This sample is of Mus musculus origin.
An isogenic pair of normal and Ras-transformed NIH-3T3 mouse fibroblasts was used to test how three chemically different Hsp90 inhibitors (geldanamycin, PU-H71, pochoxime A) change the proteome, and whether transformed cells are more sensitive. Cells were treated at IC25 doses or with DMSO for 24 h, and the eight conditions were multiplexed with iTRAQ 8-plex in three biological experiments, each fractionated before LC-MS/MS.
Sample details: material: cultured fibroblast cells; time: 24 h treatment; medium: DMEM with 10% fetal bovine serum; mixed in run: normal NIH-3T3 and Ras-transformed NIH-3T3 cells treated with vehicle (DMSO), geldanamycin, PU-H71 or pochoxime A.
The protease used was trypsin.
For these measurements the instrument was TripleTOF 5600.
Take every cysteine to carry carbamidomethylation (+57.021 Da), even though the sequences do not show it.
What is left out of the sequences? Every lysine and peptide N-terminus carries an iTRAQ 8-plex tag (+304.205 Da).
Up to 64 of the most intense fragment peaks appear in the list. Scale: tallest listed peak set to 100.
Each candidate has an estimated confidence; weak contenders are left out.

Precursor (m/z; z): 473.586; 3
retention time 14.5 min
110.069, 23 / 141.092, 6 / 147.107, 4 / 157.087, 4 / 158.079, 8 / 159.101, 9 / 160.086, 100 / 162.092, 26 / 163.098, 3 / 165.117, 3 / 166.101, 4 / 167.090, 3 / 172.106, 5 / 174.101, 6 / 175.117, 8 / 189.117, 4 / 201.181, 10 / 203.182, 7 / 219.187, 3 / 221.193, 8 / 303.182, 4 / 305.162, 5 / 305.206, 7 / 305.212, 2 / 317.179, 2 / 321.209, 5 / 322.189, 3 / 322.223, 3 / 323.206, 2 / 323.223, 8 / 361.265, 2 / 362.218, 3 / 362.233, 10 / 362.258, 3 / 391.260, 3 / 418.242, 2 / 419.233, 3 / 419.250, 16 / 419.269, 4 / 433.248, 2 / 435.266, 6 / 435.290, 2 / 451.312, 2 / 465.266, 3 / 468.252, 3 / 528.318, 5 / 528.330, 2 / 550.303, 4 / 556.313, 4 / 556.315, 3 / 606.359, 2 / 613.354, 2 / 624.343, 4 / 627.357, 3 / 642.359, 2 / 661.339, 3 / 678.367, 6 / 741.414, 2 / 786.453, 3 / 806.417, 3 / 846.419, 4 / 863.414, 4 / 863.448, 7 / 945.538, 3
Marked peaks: 110.069 (immonium H); 175.117 (y1+); 305.162 (y2-NH3+); 305.212 (cleaved tag); 322.189 (y2+); 362.233 (b1+); 391.260 (a2+); 418.242 (y3-NH3+); 419.250 (b2+); 435.266 (y3+); 528.318 (a3+); 550.303 (y4+); 556.315 (b3+); 661.339 (y5-NH3+); 678.367 (y5+); 806.417 (y6+); 846.419 (y7-NH3+); 863.448 (y7+)
Shortlist:
- GGHGQQDLFR (prob. 0.99)
Chemical formula: C54[13C]7H95N20[15N]O18; Share of listed intensity explained: 27%; Cleavages seen: 9 of 9; From protein: TBC1 domain family member 10A (Tbc1d10a, P58802); Protein positions: 172-181; Taxon: Mus musculus; Observed mass: 1417.736 Da